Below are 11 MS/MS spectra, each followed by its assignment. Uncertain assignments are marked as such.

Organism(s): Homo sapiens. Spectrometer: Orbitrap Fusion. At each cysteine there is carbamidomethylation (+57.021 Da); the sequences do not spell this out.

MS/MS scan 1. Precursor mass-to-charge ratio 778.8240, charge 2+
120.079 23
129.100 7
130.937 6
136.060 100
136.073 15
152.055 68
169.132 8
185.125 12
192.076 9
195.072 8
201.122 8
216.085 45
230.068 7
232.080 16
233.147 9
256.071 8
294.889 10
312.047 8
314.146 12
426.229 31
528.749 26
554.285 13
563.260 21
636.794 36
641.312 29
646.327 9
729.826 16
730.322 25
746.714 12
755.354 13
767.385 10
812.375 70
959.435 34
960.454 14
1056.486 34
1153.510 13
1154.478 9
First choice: ADFS[+79.9663]PFGNSQGPSR[+10.0083]
Reliability: 99%
Alternatives: none in contention
Mods: phosphorylation on S4 and a heavy SILAC label on R14; Precursor error: +0.2 ppm
Annotation: F immonium 120.079, y1 185.125, y4 426.229, y10(2+) 528.749, y5 554.285, y11-98(2+) 563.260, y12-98(2+) 636.794, y6 641.312, precursor-98(2+) 729.826, precursor-98(2+)+i 730.322, y7 755.354, y8 812.375, y9 959.435, y9+i 960.454, y10 1056.486

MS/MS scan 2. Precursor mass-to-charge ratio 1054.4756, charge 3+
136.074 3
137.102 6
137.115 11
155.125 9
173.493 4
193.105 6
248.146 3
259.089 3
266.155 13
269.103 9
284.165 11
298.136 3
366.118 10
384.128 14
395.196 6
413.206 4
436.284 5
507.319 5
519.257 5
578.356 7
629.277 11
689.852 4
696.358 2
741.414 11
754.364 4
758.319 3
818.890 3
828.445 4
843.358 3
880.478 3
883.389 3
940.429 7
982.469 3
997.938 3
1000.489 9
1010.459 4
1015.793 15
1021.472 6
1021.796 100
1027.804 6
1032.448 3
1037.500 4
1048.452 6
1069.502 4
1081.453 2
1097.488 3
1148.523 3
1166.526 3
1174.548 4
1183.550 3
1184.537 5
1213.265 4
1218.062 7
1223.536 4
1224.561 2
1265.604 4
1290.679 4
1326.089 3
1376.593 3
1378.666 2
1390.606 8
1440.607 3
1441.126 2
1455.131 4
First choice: R[+10.0083]GLVAAYSGDS[+79.9663]DNEEELVER[+10.0083]LESEEEK[+8.0142]
Reliability: 99%
Alternatives: none in contention
Mods: a heavy SILAC label on R1, phosphorylation on S11, a heavy SILAC label on R20 and a heavy SILAC label on K27; Precursor error: -0.9 ppm
Annotation: Y immonium 136.074, y1-18 137.115, y1 155.125, EE internal 259.089, y2-18 266.155, y2 284.165, y3-18 395.196, y3 413.206, b4 436.284, b5 507.319, y8(2+) 519.257, b6 578.356, y5 629.277, y11(2+) 689.852, b7 741.414, y12(2+) 754.364, y6 758.319, y13(2+) 818.890, b8 828.445, b16-98(2+) 843.358, y15(2+) 940.429, b10-18 982.469, y16(2+) 997.938, b10 1000.489, precursor-98(3+) 1021.796, y17-98(2+) 1032.448, y8 1037.500, precursor-18(3+) 1048.452, b11-98 1069.502, y17(2+) 1081.453, y9-18 1148.523, y9 1166.526, b12-98 1184.537, b22-98(2+) 1218.062, y10 1265.604, b24-98(2+) 1326.089, b25-98(2+) 1390.606, b26-98(2+) 1455.131

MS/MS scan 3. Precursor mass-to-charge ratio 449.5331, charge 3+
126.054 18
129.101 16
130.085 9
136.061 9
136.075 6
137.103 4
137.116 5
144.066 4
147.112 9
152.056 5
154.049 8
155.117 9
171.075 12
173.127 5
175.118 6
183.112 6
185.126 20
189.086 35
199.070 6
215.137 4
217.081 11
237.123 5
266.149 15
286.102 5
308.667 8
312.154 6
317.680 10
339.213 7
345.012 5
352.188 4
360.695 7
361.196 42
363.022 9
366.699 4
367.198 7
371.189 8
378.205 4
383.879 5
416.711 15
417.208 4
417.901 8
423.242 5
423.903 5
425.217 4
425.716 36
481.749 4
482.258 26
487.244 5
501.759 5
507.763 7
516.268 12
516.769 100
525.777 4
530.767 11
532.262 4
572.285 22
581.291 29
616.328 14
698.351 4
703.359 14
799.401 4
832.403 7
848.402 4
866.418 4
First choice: SES[+79.9663]LESPR[+10.0083]GER[+10.0083]
Reliability: 95%
Alternatives: none in contention
Mods: phosphorylation on S3, a heavy SILAC label on R8 and a heavy SILAC label on R11; Precursor error: -0.3 ppm
Annotation: y1 185.126, a2 189.086, b2-18 199.070, b2 217.081, b3-98 286.102, y5(2+) 317.680, y6-18(2+) 352.188, y6(2+) 361.196, y3 371.189, y7-18(2+) 416.711, y7-17(2+) 417.208, y7(2+) 425.716, y8(2+) 482.258, y9-98(2+) 516.769, y10-98(2+) 581.291

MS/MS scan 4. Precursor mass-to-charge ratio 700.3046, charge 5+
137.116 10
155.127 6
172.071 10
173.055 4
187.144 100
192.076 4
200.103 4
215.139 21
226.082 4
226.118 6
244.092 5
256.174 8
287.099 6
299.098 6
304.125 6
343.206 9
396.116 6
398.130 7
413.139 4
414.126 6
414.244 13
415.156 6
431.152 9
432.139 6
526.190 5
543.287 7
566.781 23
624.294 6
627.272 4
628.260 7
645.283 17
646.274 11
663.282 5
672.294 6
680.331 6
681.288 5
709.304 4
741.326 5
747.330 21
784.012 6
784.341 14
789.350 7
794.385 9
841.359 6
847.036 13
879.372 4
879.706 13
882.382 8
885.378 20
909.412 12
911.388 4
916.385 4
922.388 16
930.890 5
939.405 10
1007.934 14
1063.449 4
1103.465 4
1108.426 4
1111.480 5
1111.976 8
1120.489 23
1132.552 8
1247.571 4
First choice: TLNGGSDAQDGNQPQHNGESNEDSK[+8.0142]DNHEASTK[+8.0142]
Reliability: 99%
Alternatives: none in contention
Mods: a heavy SILAC label on K25 and a heavy SILAC label on K33; Precursor error: -1.8 ppm
Annotation: y1-18 137.116, y1 155.127, NG internal 172.071, DG internal 173.055, a2 187.144, AQ internal 200.103, b2 215.139, QP internal 226.118, QD internal 244.092, y2 256.174, DGN internal 287.099, y3 343.206, y4 414.244, QDGN internal 415.156, y5 543.287, y10(2+) 566.781, y11(2+) 624.294, b7-18 627.272, b7-17 628.260, b7 645.283, PQHNGE internal 663.282, y18(3+) 672.294, y20(3+) 747.330, y14(2+) 789.350, y7 794.385, y23(3+) 847.036, y16(2+) 882.382, y24(3+) 885.378, y8 909.412, y17-17(2+) 930.890, y17(2+) 939.405, y18(2+) 1007.934, y19-17(2+) 1063.449, y20-18(2+) 1111.480, y20-17(2+) 1111.976, y20(2+) 1120.489, y10 1132.552, y11 1247.571

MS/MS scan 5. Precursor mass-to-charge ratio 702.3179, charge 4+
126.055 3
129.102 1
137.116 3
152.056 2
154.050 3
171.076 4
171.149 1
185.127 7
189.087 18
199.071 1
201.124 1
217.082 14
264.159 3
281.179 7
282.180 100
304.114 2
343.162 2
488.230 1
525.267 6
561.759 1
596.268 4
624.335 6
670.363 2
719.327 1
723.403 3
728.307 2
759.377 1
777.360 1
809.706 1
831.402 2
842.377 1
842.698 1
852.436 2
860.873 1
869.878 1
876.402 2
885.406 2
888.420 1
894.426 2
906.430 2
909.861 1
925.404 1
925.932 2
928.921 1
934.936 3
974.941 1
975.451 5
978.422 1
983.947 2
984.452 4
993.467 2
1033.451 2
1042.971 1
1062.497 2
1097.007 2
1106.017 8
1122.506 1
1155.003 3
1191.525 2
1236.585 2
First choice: not identified

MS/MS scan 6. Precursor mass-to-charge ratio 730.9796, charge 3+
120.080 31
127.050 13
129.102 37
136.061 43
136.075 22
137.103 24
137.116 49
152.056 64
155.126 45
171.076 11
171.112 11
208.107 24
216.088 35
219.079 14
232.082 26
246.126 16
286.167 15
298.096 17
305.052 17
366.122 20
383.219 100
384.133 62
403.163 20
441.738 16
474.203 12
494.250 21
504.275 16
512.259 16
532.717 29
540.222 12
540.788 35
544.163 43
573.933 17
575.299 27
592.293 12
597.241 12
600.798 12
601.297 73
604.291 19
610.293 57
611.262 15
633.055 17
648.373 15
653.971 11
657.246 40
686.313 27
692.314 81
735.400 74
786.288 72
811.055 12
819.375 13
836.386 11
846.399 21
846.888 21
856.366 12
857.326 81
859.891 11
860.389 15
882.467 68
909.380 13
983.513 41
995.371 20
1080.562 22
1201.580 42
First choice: DMHCLEASS[+79.9663]PTFSK[+8.0142]EPMK[+8.0142]
Reliability: 95%
Alternatives: none in contention
Mods: phosphorylation on S9, a heavy SILAC label on K14 and a heavy SILAC label on K18; Precursor error: +0.1 ppm
Annotation: F immonium 120.080, y1-18 137.116, y1 155.126, a2 219.079, y2 286.167, HC internal 298.096, b3-18 366.122, y3 383.219, b3 384.133, CLE internal 403.163, y7(2+) 441.738, CLEA internal 474.203, y4-18 494.250, y4 512.259, HCLE internal 540.222, y9(2+) 540.788, b4 544.163, y10-98(2+) 575.299, y5 648.373, b5 657.246, y6 735.400, b6 786.288, b7 857.326, y7 882.467, y8 983.513, y9 1080.562

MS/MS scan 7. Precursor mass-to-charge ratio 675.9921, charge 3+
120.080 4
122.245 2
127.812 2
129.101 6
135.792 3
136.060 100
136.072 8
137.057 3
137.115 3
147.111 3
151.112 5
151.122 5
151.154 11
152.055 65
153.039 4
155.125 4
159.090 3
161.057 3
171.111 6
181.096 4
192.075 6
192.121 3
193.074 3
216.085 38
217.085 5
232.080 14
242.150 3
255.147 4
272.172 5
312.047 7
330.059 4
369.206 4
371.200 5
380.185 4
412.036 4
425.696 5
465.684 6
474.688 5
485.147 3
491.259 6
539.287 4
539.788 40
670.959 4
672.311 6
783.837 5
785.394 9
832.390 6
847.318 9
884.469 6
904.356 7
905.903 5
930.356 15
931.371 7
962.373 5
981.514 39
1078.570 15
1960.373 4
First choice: SGR[+10.0083]S[+79.9663]PTGNTPPVIDSVSEK[+8.0142]
Reliability: 70%
Alternatives: S[+79.9663]GR[+10.0083]SPTGNTPPVIDSVSEK[+8.0142], 25%
Annotation for the leading candidate: y1-18 137.115, y1 155.125, y3 371.200, b4-98 380.185, b9-98(2+) 425.696, b9-18(2+) 465.684, b9(2+) 474.688, y9(2+) 491.259, y5-18 539.287, y10(2+) 539.788, y6 672.311, y7 785.394, b8 847.318, y8 884.469, b9-18 930.356, b9-18+i 931.371, y9 981.514, y10 1078.570

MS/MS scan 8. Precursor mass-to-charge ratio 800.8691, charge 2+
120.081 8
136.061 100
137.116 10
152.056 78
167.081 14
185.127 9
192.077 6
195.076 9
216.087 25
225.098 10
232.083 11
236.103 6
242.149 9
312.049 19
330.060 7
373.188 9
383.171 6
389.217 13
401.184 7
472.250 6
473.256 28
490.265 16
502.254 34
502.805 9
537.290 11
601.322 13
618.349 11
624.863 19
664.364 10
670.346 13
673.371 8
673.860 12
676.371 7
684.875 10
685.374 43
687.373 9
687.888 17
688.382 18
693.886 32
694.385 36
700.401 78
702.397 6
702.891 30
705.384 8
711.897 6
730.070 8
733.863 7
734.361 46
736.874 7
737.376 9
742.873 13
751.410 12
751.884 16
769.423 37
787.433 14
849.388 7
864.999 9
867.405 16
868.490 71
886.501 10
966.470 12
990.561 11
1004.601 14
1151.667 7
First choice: SS[+79.9663]PFK[+8.0142]VS[+79.9663]PLTFGR[+10.0083]
Reliability: 85%
Alternatives: S[+79.9663]SPFK[+8.0142]VS[+79.9663]PLTFGR[+10.0083], 10%
Mods: phosphorylation on S2, a heavy SILAC label on K5, phosphorylation on S7 and a heavy SILAC label on R13; Precursor error: +1.1 ppm
Annotation for the leading candidate: F immonium 120.081, y1 185.127, y2 242.149, y3 389.217, b4-98 401.184, y4-18 472.250, y4 490.265, y9-98(2+) 502.805, b5-98 537.290, y11-98(2+) 624.863, y11(2+) 673.860, y6 700.401, precursor-98(2+) 751.884, y7-98 769.423, y7-18 849.388, y7 867.405, y8-98 868.490, y8 966.470, y9-98 1004.601, y10-98 1151.667

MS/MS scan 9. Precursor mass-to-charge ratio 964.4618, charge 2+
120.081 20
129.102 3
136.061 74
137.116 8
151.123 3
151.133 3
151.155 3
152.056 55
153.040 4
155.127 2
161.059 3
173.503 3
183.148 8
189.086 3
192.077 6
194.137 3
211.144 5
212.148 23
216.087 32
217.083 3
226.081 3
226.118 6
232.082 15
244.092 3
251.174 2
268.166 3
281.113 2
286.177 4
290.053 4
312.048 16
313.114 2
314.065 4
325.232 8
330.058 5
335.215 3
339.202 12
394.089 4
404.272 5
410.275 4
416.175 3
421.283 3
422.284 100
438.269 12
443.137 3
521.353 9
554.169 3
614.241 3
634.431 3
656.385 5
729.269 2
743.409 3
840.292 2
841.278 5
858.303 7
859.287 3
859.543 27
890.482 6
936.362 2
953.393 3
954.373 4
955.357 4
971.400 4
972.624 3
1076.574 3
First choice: ATNES[+79.9663]EDEIPQLVPIGK[+8.0142]
Reliability: 99%
Alternatives: none in contention
Mods: phosphorylation on S5 and a heavy SILAC label on K17; Precursor error: +1.2 ppm
Annotation: y1-18 137.116, y1 155.127, y2-18 194.137, y2 212.148, PIG internal 268.166, y3 325.232, IPQ internal 339.202, y4-18 404.272, b4 416.175, y4 422.284, PQLV internal 438.269, y5 521.353, b6-98 614.241, y6 634.431, b7-98 729.269, b8-98 858.303, y8 859.543, b9-98 971.400, y9 972.624

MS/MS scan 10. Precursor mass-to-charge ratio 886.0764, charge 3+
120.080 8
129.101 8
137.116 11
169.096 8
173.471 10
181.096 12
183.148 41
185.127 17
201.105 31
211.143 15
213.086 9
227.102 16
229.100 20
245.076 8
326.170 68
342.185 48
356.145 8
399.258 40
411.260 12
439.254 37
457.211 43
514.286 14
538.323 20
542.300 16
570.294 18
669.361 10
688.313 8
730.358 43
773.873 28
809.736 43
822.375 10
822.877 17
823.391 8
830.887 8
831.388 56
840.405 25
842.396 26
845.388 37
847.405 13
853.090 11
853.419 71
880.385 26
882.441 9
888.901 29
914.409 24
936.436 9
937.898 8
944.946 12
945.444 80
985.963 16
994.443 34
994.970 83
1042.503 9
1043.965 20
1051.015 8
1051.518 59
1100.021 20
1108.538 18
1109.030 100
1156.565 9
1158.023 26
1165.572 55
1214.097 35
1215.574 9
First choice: MPIDLVIDDR[+10.0083]EGGSK[+8.0142]S[+79.9663]DSEDITR[+10.0083]
Reliability: 80%
Alternatives: MPIDLVIDDR[+10.0083]EGGS[+79.9663]K[+8.0142]SDSEDITR[+10.0083], 15%
Annotation for the leading candidate: PI-28 internal 183.148, y1 185.127, a2 201.105, PI internal 211.143, b2 229.100, ED internal 245.076, PID internal 326.170, b3 342.185, y3 399.258, PIDL internal 439.254, b4 457.211, y4 514.286, PIDLV internal 538.323, a5 542.300, b5 570.294, b6 669.361, y6 730.358, y14-98(2+) 773.873, y15-98(2+) 831.388, y22(3+) 842.396, y7 845.388, precursor-98(3+) 853.419, y15(2+) 880.385, y16-98(2+) 888.901, y8-98 914.409, y16(2+) 937.898, y17-98(2+) 945.444, y17(2+) 994.443, y18-98(2+) 994.970, y18(2+) 1043.965, y19-98(2+) 1051.518, y20-98(2+) 1109.030, y20(2+) 1158.023, y21-98(2+) 1165.572, y22-98(2+) 1214.097

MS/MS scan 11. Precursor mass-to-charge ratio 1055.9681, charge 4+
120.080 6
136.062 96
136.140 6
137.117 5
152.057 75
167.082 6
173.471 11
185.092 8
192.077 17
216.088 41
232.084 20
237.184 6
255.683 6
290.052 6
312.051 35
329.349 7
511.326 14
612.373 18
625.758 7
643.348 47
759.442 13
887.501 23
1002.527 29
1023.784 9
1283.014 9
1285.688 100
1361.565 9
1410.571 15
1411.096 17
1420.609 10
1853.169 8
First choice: no reliable match